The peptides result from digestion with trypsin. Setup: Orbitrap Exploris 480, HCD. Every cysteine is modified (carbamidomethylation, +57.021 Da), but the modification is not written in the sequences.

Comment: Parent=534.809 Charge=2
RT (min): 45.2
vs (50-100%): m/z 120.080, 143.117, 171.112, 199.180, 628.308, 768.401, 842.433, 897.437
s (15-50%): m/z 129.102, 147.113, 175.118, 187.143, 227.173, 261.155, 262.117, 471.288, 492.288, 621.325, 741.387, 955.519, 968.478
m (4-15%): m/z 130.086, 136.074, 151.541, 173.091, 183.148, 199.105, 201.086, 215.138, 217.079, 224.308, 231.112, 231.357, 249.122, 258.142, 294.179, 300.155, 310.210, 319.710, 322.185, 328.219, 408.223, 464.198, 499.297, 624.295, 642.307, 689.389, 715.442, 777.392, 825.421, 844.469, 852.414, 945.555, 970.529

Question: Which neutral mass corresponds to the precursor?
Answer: Result 1067.603 Da; calc: (m/z − 1.00728) × 2.

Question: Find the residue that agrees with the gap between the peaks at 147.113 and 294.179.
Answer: It works out to 147.066, which fits phenylalanine (F) (residue mass 147.068).

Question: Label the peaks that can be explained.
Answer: 147.113 is y1, 294.179 is y2, 408.223 is y3, 628.308 is y5, 741.387 is y6, 842.433 is y7, 955.519 is y8, 227.173 is b2, 328.219 is b3, 129.102 is y1-H2O, 130.086 is y1-NH3, 310.210 is b3-H2O, 199.180 is a2, 143.117 is int. LG-CO, 171.112 is int. LG, 187.143 is int. LT-CO, 215.138 is int. LT, 262.117 is int. NF, 120.080 is imm F, 136.074 is imm Y

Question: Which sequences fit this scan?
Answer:
  ILTLGYNFK	0.99

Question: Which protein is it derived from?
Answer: Putative zinc finger protein F44E2.7 (F44E2.7, P34437), residues 396 to 404.